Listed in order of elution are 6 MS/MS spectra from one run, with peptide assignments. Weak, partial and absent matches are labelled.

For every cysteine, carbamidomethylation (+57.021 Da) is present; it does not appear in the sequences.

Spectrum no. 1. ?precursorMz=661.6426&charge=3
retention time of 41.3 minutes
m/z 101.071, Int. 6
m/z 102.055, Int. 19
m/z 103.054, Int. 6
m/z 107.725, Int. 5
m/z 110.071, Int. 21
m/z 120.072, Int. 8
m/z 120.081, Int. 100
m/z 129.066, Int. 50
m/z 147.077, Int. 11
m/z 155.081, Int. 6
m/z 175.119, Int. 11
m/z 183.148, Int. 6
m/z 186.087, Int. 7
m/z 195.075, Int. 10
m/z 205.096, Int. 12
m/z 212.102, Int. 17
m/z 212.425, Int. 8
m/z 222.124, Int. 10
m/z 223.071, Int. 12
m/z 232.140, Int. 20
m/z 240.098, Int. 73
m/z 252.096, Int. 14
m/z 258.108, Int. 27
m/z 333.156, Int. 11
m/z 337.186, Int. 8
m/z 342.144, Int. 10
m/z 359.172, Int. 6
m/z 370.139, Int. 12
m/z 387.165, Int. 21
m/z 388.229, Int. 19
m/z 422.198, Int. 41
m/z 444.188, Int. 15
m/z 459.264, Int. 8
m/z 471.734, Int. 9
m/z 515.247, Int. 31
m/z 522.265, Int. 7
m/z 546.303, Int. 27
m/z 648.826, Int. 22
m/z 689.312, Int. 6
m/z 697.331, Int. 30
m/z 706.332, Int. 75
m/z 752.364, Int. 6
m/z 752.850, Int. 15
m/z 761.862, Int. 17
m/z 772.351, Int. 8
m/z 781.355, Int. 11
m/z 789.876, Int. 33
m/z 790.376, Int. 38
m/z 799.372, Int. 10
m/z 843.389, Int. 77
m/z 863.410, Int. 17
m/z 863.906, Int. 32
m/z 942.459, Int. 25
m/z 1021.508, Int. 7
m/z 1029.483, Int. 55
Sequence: EQFGQD[Dehydrated]GPISVHCSAGVGR
How sure: probable, 90%
Peak labels:
120.081,imm. F
843.389,y(8)
706.332,y(7)
240.098,b(2)-18
1029.483,y(10)
129.066,int(AG)
422.198,y(8)(2+)
790.376,y(16)(2+) isotope
789.876,y(16)(2+)
863.906,y(17)(2+) isotope
515.247,y(10)(2+)
697.331,y(14)(2+)
258.108,b(2)
546.303,y(6)
942.459,y(9)
648.826,y(13)(2+)
110.071,imm. H
387.165,b(3)-18
232.140,y(2)
388.229,y(4)
102.055,a(1)
863.410,y(17)(2+)
752.850,y(15)-17(2+)
444.188,b(4)-18
252.096,int(D[Dehydrated]GP)
205.096,int(FG)
333.156,int(QFG)
175.119,y(1)
781.355,y(16)-17(2+)
471.734,y(9)(2+)
459.264,y(5)
186.087,int(GQ)
155.081,int(GP)
752.364,y(15)-18(2+)
101.071,imm. Q
689.312,y(7)-17

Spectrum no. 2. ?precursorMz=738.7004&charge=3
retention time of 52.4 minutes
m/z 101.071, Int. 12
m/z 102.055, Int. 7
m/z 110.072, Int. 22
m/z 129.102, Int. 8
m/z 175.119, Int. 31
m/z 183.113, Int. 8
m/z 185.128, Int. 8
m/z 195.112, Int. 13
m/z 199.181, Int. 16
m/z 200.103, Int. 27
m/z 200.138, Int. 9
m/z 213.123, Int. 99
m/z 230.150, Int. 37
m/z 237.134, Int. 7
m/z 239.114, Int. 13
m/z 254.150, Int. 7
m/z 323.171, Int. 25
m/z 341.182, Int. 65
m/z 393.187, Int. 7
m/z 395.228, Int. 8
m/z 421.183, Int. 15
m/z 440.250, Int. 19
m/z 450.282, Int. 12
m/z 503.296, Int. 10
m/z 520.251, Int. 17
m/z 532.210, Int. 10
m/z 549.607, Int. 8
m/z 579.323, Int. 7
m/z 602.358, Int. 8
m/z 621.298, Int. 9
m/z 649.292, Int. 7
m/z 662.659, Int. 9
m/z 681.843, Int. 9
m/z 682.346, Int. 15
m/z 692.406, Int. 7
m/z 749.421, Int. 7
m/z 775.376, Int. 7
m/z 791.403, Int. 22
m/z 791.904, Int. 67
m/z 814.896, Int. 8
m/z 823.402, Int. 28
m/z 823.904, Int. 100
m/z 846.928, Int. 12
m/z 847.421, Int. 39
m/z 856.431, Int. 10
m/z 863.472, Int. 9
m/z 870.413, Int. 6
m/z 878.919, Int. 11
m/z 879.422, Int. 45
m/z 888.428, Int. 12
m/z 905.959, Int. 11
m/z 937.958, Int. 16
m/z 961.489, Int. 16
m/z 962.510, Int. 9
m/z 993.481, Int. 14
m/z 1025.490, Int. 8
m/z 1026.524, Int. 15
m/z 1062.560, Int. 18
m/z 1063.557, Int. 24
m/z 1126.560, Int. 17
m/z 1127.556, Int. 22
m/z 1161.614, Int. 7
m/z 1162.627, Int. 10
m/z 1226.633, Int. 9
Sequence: [Formyl]-LAQVEPGEHVTGM[Oxidation]ELEFKR
How sure: probable, 85%
Peak labels:
213.123,b(2)
341.182,b(3)
175.119,y(1)
823.402,y(14)(2+)
323.171,b(3)-18
791.403,y(14)-64(2+)
1127.556,y(9) isotope
110.072,imm. H
440.250,b(4)
1062.560,y(9)-64
1126.560,y(9)
520.251,int(PGEHV)
421.183,int(PGEH)
682.346,y(11)(2+) isotope
195.112,b(2)-18
101.071,imm. Q
450.282,y(3)
878.919,y(15)-18(2+)
621.298,int(PGEHVT)
681.843,y(11)(2+)
814.896,y(14)-17(2+)
185.128,a(2)
692.406,y(5)
102.055,imm. E
579.323,y(4)

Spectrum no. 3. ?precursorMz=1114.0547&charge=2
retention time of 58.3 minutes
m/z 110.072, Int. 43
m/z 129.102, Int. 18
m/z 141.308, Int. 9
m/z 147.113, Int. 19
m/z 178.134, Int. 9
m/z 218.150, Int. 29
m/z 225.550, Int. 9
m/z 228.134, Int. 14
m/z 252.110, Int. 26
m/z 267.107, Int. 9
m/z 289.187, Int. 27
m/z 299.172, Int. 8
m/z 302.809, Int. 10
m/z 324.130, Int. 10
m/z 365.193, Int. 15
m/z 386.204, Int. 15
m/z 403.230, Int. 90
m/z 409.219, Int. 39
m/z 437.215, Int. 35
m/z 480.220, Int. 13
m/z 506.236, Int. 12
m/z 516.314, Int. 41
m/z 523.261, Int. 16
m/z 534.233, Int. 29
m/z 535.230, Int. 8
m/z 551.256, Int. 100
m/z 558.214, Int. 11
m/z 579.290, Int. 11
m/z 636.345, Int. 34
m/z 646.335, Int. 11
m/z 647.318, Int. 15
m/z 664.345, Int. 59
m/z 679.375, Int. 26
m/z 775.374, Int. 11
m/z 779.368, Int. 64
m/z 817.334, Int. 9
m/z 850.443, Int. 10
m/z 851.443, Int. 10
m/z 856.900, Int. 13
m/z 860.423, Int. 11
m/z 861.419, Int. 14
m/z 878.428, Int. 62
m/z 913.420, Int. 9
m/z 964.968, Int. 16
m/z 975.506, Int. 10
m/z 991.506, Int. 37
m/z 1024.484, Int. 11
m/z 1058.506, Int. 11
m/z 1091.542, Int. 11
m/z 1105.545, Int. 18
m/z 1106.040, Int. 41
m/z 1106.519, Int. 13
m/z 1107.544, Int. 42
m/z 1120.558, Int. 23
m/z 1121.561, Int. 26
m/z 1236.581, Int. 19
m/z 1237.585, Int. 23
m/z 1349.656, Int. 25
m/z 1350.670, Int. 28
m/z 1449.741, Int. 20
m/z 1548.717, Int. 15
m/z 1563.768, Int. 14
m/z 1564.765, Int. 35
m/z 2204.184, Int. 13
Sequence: LGEHNIDVLEGGE[Methyl]QFIDAEK
How sure: unlikely, 25%
Other contenders: LGEHNIDVLEGGEQFID[Methyl]AEK (unlikely, 10%); LGEHNIDVLEGGEQFIDAE[Methyl]K (unlikely, 5%)
Peak labels for the first candidate:
551.256,b(5)
779.368,b(7)
878.428,b(8)
664.345,b(6)
110.072,imm. H
1107.544,y(10)
1106.040,parent-17(2+) isotope
409.219,a(4)
991.506,b(9)
437.215,b(4)
636.345,a(6)
534.233,b(5)-17
1350.670,y(12) isotope
1121.561,b(10) isotope
252.110,int(HN)
1349.656,y(12)
1120.558,b(10)
1237.585,y(11) isotope
1236.581,y(11)
147.113,y(1)
129.102,y(1)-18
1105.545,parent-17(2+)
523.261,a(5)
365.193,int(HNI)
647.318,b(6)-17
1563.768,y(14)
861.419,b(8)-17
228.134,int(NI)
480.220,int(HNID)
646.335,b(6)-18
860.423,b(8)-18
324.130,int(GEH)
851.443,y(7) isotope
850.443,y(7)
267.107,int(EH)

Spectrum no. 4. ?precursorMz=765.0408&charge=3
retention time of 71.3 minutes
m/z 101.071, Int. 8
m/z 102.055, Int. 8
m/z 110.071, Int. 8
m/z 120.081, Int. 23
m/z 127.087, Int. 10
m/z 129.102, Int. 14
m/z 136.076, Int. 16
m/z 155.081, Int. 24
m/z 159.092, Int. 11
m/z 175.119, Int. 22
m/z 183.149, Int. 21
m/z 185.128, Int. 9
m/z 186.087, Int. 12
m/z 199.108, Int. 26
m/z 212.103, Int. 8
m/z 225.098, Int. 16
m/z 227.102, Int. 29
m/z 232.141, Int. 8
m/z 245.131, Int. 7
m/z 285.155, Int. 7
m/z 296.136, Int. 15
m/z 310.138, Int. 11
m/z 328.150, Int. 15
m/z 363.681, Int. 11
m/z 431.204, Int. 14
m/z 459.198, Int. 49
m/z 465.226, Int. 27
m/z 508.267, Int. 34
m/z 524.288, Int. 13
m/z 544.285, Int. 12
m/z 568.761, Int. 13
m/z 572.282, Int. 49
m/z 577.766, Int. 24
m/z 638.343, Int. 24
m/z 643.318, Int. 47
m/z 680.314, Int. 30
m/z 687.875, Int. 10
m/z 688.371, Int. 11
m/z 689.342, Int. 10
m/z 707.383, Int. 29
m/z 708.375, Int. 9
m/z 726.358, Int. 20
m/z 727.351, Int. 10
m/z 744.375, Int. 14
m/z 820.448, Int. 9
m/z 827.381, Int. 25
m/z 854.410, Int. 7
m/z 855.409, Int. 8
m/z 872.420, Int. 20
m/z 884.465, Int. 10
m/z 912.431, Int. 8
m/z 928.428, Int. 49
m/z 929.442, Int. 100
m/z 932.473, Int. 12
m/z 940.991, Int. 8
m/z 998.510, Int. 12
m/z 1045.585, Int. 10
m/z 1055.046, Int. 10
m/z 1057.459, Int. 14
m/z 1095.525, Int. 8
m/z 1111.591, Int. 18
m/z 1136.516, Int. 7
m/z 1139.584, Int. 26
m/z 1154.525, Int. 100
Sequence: QNAYIAT[Dehydrated]QGPLPETFGDFWR
How sure: likely, 80%
Peak labels:
1154.525,y(9)
929.442,b(9)
459.198,b(4)-18
572.282,b(5)-18
928.428,y(7)
643.318,b(6)-18
508.267,y(3)
680.314,y(5)
227.102,int(PE)
199.108,int(PE-28)
1139.584,b(11)
827.381,y(6)
155.081,int(AT[Dehydrated])
577.766,y(9)(2+)
120.081,imm. F
175.119,y(1)
726.358,b(7)-18
872.420,b(8)
1111.591,a(11)
136.076,imm. Y
225.098,b(2)-18
328.150,int(PET)
296.136,b(3)-18
744.375,b(7)
568.761,y(9)-18(2+)
186.087,int(NA)
310.138,int(PET-18)
159.092,imm. W
127.087,int(AT[Dehydrated]-28)
185.128,int(IA)
102.055,imm. E
855.409,b(8)-17
101.071,a(1)
212.103,int(T[Dehydrated]Q)
854.410,b(8)-18
1136.516,y(9)-18

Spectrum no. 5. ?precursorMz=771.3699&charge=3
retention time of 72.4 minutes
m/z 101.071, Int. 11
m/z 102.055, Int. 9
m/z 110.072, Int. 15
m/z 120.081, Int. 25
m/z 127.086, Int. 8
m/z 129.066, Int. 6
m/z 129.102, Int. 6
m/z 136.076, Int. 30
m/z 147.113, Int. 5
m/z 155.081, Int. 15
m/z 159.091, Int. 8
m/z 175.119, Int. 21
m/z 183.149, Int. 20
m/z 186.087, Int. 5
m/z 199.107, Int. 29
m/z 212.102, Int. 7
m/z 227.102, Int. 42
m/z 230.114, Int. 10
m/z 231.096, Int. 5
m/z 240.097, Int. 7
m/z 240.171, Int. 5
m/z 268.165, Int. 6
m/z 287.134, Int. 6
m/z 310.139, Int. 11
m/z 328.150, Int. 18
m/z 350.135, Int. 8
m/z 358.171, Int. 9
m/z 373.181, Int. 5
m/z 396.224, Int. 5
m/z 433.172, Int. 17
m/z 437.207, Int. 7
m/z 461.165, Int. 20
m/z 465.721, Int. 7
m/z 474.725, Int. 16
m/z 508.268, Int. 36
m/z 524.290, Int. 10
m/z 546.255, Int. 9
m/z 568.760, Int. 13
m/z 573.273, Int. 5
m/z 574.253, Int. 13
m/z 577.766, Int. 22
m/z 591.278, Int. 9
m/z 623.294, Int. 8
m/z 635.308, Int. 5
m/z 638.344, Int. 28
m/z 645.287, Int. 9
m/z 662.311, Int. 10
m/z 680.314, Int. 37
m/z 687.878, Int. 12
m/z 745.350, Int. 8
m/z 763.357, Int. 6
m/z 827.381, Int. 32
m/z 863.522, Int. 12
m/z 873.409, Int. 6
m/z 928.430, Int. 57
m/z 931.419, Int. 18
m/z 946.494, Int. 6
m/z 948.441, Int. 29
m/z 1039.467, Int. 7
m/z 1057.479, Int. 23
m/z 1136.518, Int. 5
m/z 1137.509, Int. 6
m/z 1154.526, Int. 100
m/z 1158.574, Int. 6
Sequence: QN[Deamidated]AYIATQGPLPETFGDFWR
How sure: probable, 95%
Peak labels:
1154.526,y(9)
928.430,y(7)
227.102,int(PE)
680.314,y(5)
508.268,y(3)
827.381,y(6)
136.076,imm. Y
199.107,int(PE-28)
948.441,b(9)
120.081,imm. F
1057.479,y(8)
577.766,y(9)(2+)
175.119,y(1)
461.165,b(4)-17
931.419,b(9)-17
328.150,int(PET)
155.081,int(GP)
568.760,y(9)-18(2+)
574.253,b(5)-17
310.139,int(PET-18)
101.071,a(1)
230.114,int(TQ)
662.311,b(6)
358.171,int(ATQG)
591.278,b(5)
645.287,b(6)-17
102.055,imm. E
745.350,b(7)-18
127.086,int(GP-28)
350.135,int(N[Deamidated]AY)
623.294,y(4)
159.091,imm. W
1039.467,y(8)-18
212.102,int(TQ-18)
1158.574,b(11)
287.134,a(3)
1137.509,y(9)-17
268.165,int(GPL)
873.409,b(8)-18
763.357,b(7)
231.096,int(ET)
186.087,int(QG)
573.273,b(5)-18
1136.518,y(9)-18
396.224,int(QGPL)

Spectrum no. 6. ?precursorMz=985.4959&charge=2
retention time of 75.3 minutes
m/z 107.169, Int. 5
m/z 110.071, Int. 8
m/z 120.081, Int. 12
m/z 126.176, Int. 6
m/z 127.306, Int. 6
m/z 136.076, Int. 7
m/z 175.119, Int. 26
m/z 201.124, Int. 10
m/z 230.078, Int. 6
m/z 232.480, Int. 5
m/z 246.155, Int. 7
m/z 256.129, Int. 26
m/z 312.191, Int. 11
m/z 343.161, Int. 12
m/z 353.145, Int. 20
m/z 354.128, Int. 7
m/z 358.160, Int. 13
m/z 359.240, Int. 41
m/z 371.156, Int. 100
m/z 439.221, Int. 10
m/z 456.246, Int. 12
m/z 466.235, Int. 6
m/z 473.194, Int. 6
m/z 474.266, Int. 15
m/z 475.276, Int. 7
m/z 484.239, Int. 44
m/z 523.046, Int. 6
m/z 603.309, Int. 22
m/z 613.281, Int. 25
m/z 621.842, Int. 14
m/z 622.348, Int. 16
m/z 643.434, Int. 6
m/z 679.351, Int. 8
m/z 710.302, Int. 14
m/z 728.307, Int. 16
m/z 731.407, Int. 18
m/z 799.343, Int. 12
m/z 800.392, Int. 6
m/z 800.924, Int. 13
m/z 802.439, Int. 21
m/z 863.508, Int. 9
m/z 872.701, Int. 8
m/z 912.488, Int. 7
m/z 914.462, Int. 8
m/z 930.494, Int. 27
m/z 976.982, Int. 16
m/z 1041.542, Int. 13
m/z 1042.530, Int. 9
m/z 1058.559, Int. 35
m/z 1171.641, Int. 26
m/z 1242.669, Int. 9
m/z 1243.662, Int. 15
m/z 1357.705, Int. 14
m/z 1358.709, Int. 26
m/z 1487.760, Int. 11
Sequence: [Formyl]-LNDLEDALQQAKEDLAR
How sure: probable, 90%
Peak labels:
371.156,b(3)
484.239,b(4)
359.240,y(3)
1058.559,y(9)
930.494,y(8)
175.119,y(1)
1171.641,y(10)
256.129,b(2)
613.281,b(5)
603.309,y(5)
802.439,y(7)
353.145,b(3)-18
731.407,y(6)
976.982,parent-17(2+)
728.307,b(6)
622.348,y(11)(2+) isotope
474.266,y(4)
710.302,b(6)-18
1357.705,y(12)
621.842,y(11)(2+)
358.160,int(DLE)
799.343,b(7)
456.246,a(4)
343.161,a(3)
1242.669,y(11)
679.351,y(12)(2+)
354.128,b(3)-17
912.488,y(8)-18
246.155,y(2)
230.078,int(ND)

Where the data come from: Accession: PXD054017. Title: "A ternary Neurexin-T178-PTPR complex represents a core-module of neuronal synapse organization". Species in the dataset: Mus musculus and Rattus norvegicus. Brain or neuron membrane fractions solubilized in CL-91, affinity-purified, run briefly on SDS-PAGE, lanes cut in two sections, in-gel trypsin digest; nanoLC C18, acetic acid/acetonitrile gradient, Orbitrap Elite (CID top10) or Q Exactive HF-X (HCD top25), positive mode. Enzyme: trypsin.